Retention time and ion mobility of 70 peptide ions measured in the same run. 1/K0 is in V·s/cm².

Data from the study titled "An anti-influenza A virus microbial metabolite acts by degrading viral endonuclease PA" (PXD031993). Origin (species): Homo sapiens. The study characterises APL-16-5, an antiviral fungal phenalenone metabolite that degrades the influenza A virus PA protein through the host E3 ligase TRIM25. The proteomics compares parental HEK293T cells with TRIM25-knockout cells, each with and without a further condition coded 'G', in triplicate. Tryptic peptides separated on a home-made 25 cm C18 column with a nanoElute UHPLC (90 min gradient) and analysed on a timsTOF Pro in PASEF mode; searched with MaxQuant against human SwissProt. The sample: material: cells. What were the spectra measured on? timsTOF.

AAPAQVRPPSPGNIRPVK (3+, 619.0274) RT 25.9 min; 1/K0 = 0.863
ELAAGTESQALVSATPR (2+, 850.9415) RT 39.4 min; 1/K0 = 1.103
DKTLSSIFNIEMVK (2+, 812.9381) RT 72.2 min; 1/K0 = 1.083
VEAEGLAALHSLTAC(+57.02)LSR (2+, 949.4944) RT 69.6 min; 1/K0 = 1.264
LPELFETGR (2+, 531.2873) RT 51.5 min; 1/K0 = 0.872
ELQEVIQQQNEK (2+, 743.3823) RT 23.8 min; 1/K0 = 1.017
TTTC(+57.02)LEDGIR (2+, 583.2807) RT 23.6 min; 1/K0 = 0.888
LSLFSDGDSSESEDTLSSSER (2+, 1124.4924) RT 52.6 min; 1/K0 = 1.237
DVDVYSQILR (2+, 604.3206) RT 56.6 min; 1/K0 = 0.906
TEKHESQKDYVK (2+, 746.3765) RT 6.2 min; 1/K0 = 1.025
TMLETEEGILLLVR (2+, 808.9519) RT 83.3 min; 1/K0 = 1.151
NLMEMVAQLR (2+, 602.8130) RT 73.4 min; 1/K0 = 0.910
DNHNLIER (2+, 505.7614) RT 12.2 min; 1/K0 = 0.856
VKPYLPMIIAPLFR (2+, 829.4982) RT 84.2 min; 1/K0 = 1.104
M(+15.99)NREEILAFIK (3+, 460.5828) RT 51.7 min; 1/K0 = 0.769
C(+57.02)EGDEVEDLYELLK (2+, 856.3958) RT 80.0 min; 1/K0 = 1.112
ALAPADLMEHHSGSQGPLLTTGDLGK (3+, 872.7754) RT 54.7 min; 1/K0 = 1.033
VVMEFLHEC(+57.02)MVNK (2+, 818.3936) RT 51.2 min; 1/K0 = 1.094
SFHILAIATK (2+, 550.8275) RT 46.6 min; 1/K0 = 0.881
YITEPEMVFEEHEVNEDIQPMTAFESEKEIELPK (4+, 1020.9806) RT 77.8 min; 1/K0 = 1.150
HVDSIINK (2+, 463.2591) RT 11.3 min; 1/K0 = 0.808
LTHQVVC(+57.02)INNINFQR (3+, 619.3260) RT 43.9 min; 1/K0 = 0.848
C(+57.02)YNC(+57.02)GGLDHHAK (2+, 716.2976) RT 7.3 min; 1/K0 = 0.994
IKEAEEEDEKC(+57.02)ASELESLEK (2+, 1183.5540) RT 31.7 min; 1/K0 = 1.328
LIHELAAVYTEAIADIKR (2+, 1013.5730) RT 73.6 min; 1/K0 = 1.332
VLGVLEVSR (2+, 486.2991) RT 44.6 min; 1/K0 = 0.848
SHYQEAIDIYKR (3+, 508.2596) RT 23.6 min; 1/K0 = 0.814
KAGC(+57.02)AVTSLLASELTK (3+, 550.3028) RT 54.9 min; 1/K0 = 0.802
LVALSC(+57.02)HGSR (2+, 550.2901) RT 13.0 min; 1/K0 = 0.882
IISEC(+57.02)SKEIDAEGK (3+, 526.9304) RT 15.9 min; 1/K0 = 0.812
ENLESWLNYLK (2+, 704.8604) RT 81.6 min; 1/K0 = 0.994
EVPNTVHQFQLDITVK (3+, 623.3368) RT 56.1 min; 1/K0 = 0.831
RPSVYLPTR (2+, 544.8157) RT 23.2 min; 1/K0 = 0.870
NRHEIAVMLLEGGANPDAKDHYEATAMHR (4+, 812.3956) RT 39.3 min; 1/K0 = 1.047
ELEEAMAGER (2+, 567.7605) RT 19.8 min; 1/K0 = 0.875
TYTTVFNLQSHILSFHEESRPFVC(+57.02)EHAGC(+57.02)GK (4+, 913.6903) RT 60.0 min; 1/K0 = 1.101
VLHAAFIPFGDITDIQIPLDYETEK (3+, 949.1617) RT 87.0 min; 1/K0 = 1.069
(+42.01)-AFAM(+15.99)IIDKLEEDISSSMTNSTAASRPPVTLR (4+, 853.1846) RT 76.6 min; 1/K0 = 1.042
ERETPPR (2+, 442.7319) RT 6.5 min; 1/K0 = 0.784
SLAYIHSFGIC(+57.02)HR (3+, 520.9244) RT 38.3 min; 1/K0 = 0.806
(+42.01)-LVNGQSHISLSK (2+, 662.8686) RT 37.9 min; 1/K0 = 0.988
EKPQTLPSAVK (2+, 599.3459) RT 14.0 min; 1/K0 = 0.908
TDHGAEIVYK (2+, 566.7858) RT 13.5 min; 1/K0 = 0.891
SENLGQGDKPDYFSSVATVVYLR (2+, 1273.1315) RT 70.4 min; 1/K0 = 1.328
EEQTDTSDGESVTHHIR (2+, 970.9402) RT 10.0 min; 1/K0 = 1.127
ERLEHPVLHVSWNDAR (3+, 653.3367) RT 33.6 min; 1/K0 = 0.841
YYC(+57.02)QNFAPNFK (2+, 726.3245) RT 43.4 min; 1/K0 = 1.004
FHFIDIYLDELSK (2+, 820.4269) RT 79.4 min; 1/K0 = 1.072
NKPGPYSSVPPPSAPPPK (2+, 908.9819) RT 21.8 min; 1/K0 = 1.107
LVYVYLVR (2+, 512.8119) RT 57.8 min; 1/K0 = 0.883
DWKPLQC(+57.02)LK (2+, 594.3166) RT 42.7 min; 1/K0 = 0.940
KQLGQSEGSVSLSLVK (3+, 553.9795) RT 36.5 min; 1/K0 = 0.877
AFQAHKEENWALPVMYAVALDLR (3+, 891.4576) RT 83.1 min; 1/K0 = 1.025
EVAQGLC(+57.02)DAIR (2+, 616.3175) RT 34.3 min; 1/K0 = 0.920
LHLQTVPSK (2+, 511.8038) RT 17.1 min; 1/K0 = 0.855
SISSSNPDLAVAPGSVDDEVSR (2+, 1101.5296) RT 44.7 min; 1/K0 = 1.202
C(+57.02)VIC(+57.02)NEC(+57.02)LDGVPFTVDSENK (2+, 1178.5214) RT 61.8 min; 1/K0 = 1.257
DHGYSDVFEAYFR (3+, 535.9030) RT 67.4 min; 1/K0 = 0.826
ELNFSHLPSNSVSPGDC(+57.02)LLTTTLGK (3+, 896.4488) RT 70.1 min; 1/K0 = 0.994
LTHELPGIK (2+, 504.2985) RT 23.7 min; 1/K0 = 0.858
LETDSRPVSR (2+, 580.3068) RT 7.7 min; 1/K0 = 0.913
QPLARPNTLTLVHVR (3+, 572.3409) RT 36.6 min; 1/K0 = 0.884
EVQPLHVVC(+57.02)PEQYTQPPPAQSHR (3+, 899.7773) RT 39.6 min; 1/K0 = 1.005
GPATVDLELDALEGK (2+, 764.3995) RT 64.1 min; 1/K0 = 1.044
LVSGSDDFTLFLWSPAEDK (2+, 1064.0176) RT 86.1 min; 1/K0 = 1.210
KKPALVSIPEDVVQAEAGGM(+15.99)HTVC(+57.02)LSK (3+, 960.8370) RT 51.6 min; 1/K0 = 1.170
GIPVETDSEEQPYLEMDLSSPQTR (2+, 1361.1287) RT 64.4 min; 1/K0 = 1.344
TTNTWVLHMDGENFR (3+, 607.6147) RT 52.8 min; 1/K0 = 0.840
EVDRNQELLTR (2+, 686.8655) RT 16.9 min; 1/K0 = 0.983
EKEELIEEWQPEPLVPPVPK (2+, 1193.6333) RT 70.7 min; 1/K0 = 1.281